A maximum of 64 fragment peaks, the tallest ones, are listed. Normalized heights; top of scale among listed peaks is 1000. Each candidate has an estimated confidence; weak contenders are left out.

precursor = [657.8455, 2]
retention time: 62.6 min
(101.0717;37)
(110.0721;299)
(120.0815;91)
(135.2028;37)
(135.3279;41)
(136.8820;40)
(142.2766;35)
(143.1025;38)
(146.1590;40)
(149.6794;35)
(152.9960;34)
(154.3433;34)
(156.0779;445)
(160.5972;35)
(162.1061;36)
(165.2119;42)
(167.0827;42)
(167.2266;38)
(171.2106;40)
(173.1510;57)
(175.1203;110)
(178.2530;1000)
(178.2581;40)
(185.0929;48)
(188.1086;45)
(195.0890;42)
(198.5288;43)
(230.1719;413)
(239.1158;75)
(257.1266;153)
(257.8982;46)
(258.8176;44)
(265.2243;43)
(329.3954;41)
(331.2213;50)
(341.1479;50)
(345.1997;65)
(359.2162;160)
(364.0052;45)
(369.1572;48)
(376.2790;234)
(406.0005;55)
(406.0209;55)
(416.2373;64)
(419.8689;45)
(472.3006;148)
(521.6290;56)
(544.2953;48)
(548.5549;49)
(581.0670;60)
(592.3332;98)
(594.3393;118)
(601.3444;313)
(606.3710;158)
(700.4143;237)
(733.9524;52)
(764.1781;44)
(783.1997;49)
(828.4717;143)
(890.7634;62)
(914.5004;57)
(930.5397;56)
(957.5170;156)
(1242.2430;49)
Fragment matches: 156.0779 is y_1 +H, 257.1266 is y_2 +T, 359.2162 is b_1 +(tmt)-E, 472.3006 is b_2 +I, 601.3444 is b_3 +E, 700.4143 is b_4 +V, 828.4717 is b_5 +Q, 957.5170 is b_6 +E, 239.1158 is y_2-H2O, 331.2213 is a_1, 101.0717 is Imm-Q, 110.0721 is Imm-H, 230.1719 is whole tag
First choice: (tmt)-EIEVQETTH [99%]
Modifications: a TMT 6/10/11-plex tag on the N-terminus | Molecular formula: C53[13C]4H92N13[15N]O21 | Calculated monoisotopic mass: 1313.6666 Da | Bond coverage: 8 of 8 | Measured neutral mass: 1313.676 Da | Cleavage: one end was not made by the enzyme

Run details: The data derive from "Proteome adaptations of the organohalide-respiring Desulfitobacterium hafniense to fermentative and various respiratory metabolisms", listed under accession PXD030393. The sample was taken from Desulfitobacterium hafniense DCB-2. Experimental condition: strain: DCB-2; material: cells; extract: OFF-Gel peptide fraction; fraction: 01. Proteins were digested with trypsin. Instrument and fragmentation method: Orbitrap Fusion Lumos, HCD.